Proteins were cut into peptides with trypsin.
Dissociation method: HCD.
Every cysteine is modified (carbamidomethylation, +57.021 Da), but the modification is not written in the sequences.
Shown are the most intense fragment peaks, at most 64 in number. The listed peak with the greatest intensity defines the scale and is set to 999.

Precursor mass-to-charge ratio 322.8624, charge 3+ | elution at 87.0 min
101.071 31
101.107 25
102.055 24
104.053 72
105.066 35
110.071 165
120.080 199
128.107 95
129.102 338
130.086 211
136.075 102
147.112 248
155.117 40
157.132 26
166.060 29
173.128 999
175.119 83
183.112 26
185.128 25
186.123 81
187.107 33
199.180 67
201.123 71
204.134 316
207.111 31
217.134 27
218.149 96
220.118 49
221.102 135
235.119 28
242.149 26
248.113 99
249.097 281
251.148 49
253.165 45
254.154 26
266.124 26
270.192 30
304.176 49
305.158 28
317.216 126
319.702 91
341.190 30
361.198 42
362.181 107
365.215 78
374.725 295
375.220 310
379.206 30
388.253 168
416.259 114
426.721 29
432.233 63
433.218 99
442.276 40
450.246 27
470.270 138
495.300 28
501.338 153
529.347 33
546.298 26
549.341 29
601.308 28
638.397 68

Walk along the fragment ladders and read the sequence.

Neutral mass 965.565 Da (precursor m/z 322.8624, 3+).

From the C-terminus, the y series, with water plus one proton (19.018) as its origin:
y1 147.112: +128.094 = K
y2 204.134: +57.022 = G
y3 317.216: +113.082 = L/I
y4 388.253: +71.037 = A
y5 501.338: +113.085 = L/I
y6 638.397: +137.059 = H
How far from the last y ion to MH+? 328.18 = an unresolved gap

Sequence with mass gaps: (328.18 Da)HLALGK. Read L as L or I.

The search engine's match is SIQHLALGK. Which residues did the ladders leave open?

- SIQ: calculated 328.175, observed 328.18
The whole peptide comes to 965.566 Da, against 965.565 measured.

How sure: very strong
Ions assigned:
- y1, 147.112
- y2, 204.134
- y3, 317.216
- y4, 388.253
- y5, 501.338
- y6, 638.397
- y6++, 319.702
- b2, 201.123
- y1-H2O, 129.102
- y1-NH3, 130.086
- y2-H2O, 186.123
- y2-NH3, 187.107
- y7-NH3++, 375.220
- b2-H2O, 183.112
- a2, 173.128
- int. LA-CO, 157.132
- int. LA, 185.128
- int. IQ, 242.149
- int. HL, 251.148
- int. QH, 266.124
- int. IQH, 379.206
- int. QHLA, 450.246
- immonium Q, 101.071
- immonium K, 101.107
- immonium H, 110.071